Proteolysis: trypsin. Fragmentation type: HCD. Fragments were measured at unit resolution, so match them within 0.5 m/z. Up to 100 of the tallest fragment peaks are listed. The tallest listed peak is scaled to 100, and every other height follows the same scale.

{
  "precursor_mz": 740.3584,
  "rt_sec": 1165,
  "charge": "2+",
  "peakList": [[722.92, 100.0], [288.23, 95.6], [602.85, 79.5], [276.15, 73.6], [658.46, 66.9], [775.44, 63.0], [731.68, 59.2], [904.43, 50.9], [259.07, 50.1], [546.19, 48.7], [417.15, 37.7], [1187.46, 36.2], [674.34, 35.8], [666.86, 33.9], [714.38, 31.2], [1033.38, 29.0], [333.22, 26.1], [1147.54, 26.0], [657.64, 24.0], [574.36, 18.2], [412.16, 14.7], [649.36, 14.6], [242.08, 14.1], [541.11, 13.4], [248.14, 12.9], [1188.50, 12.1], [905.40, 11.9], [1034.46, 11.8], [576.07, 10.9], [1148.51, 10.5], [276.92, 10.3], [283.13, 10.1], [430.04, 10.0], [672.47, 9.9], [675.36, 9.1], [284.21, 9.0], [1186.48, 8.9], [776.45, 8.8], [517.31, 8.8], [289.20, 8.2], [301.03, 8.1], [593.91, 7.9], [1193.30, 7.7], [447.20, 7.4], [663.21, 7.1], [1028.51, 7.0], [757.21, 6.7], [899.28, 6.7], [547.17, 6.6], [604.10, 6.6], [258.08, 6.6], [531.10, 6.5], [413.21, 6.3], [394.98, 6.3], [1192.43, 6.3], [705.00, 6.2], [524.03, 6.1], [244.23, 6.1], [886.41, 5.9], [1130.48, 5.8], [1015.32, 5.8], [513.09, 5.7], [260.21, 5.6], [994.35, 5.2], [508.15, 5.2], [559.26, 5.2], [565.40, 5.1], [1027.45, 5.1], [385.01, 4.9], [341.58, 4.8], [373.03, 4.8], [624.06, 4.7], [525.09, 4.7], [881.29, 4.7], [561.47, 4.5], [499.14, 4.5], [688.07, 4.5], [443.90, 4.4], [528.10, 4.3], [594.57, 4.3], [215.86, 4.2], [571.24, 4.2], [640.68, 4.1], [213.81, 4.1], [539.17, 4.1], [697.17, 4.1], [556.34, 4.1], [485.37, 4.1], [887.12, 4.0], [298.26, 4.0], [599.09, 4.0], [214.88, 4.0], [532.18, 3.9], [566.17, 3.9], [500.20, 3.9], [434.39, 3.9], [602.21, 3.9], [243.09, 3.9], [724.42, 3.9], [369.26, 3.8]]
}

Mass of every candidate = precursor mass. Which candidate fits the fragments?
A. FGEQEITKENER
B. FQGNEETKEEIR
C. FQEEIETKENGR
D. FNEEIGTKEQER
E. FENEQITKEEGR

Choice B, FQGNEETKEEIR. b and y ions with a match: 5 for A, 19 for B, 5 for C, 3 for D and 4 for E.

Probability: 0.99
What each peak is:
248.14	a_2
258.08	b_2-H2O
259.07	b_2-NH3
276.15	b_2
288.23	y_2
333.22	b_3
417.15	y_3
430.04	b_4-NH3
447.20	b_4
517.31	y_8++
546.19	y_4
547.17	y_4 isotope
559.26	b_5-NH3
574.36	y_9++
576.07	b_5
602.85	y_10++
666.86	y_11++
674.34	y_5
675.36	y_5 isotope
731.68	precursor-H2O++
775.44	y_6
776.45	y_6 isotope
886.41	y_7-H2O
904.43	y_7
905.40	y_7 isotope
1033.38	y_8
1034.46	y_8 isotope
1130.48	y_9-NH3
1147.54	y_9
1148.51	y_9 isotope
1186.48	y_10-H2O
1192.43	b_10